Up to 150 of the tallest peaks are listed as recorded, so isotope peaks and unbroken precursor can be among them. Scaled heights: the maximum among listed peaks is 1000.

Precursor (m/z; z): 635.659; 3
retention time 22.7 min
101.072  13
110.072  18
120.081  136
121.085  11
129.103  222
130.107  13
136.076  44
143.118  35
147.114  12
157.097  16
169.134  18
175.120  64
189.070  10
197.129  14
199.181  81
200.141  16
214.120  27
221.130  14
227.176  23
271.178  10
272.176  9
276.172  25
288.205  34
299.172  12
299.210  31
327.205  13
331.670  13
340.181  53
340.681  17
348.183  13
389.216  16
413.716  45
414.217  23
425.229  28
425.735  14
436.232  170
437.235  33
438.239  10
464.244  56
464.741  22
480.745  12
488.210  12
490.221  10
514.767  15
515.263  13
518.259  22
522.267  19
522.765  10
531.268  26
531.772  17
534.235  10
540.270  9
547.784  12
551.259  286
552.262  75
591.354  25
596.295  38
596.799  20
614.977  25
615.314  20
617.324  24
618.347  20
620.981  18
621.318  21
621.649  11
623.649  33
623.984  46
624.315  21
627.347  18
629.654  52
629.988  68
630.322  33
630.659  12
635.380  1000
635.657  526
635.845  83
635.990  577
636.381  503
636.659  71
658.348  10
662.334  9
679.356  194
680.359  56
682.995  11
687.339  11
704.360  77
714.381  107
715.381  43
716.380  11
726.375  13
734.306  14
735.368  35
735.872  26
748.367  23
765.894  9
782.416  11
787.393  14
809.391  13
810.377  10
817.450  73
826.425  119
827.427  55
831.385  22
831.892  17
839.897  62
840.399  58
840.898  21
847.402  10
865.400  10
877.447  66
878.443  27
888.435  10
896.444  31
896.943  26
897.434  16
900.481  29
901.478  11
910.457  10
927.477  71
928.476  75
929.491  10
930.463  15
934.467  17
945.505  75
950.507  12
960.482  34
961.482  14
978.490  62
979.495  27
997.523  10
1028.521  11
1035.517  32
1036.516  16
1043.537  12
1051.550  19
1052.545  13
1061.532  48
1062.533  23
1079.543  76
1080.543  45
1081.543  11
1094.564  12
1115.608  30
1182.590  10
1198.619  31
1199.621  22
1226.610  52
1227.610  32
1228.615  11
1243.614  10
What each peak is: 175.120: y1 +R | 436.232: y4 +GGF | 551.259: y5 +D | 679.356: y6 +K | 340.181: y6++ | 826.425: y7 +F | 413.716: y7++ | 927.477: y8 +T | 464.244: y8++ | 1028.521: y9 +T | 514.767: y9++ | 596.295: y10++ +Y | 839.897: y14++ | 896.444: y15++ +I | 227.176: b2 +LI | 714.381: b6 | 877.447: b7 +Y | 978.490: b8 +T | 1079.543: b9 +T | 540.270: b9++ | 1226.610: b10 +F | 735.368: b12++ +KD | 534.235: y5-NH3 | 662.334: y6-NH3 | 331.670: y6-NH3++ | 809.391: y7-NH3 | 831.385: y14-NH3++ | 960.482: b8-H2O | 480.745: b8-H2O++ | 1061.532: b9-H2O | 531.268: b9-H2O++ | 199.181: a2 | 1051.550: a9 | 1198.619: a10 | 629.654: precursor-H2O+++ | 629.988: precursor-NH3+++ | 635.657: precursor+++ | 276.172: internal-FK | 488.210: internal-SRED | 120.081: imm F | 136.076: imm Y | 121.085: imm F isotope | 340.681: y6++ isotope | 414.217: y7++ isotope | 437.235: y4 isotope | 438.239: y4 2nd isotope | 464.741: y8++ isotope | 531.772: b9-H2O++ isotope | 552.262: y5 isotope | 596.799: y10++ isotope | 630.322: precursor-NH3+++ isotope | 630.659: precursor-NH3+++ 2nd isotope | 635.990: precursor+++ isotope | 680.359: y6 isotope | 715.381: b6 isotope | 716.380: b6 2nd isotope | 735.872: b12++ isotope | 827.427: y7 isotope | 831.892: y14-NH3++ isotope | 840.399: y14++ isotope | 840.898: y14++ 2nd isotope | 878.443: b7 isotope | 896.943: y15++ isotope | 928.476: y8 isotope | 961.482: b8-H2O isotope | 979.495: b8 isotope | 1052.545: a9 isotope | 1062.533: b9-H2O isotope | 1080.543: b9 isotope | 1081.543: b9 2nd isotope | 1199.621: a10 isotope | 1227.610: b10 isotope | 1228.615: b10 2nd isotope
Proposed peptide: LISREDYTTFKDGGFR, probability 99%
Elemental formula: C85H129N23O27; Calculated mass: 1903.9428 Da; Backbone bonds with an ion: 10 of 15; Protein: Cupin type-2 domain-containing protein (DVU_1241, Q72CP2)
Probably co-isolated: GVGIQLSVENQK [z=2] - 147.114: y1 | 157.097: b2 | 214.120: b3 | 327.205: b4 | 389.216: y3 | 518.259: y4 | 617.324: y5 | 704.360: y6 | 817.450: y7 | 945.505: y8 | 1115.608: y10

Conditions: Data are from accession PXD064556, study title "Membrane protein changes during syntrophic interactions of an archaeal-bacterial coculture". Organisms in this study: Nitratidesulfovibrio vulgaris str. Hildenborough and Methanococcus maripaludis S2. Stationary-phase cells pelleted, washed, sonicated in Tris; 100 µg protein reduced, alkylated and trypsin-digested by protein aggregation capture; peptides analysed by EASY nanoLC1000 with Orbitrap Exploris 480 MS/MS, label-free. The sample: material: whole cells; medium: CCMA medium, anaerobic, 37 °C; time: stationary phase. Proteolysis was carried out with trypsin. Instrument = Orbitrap Exploris 480; fragmentation = HCD.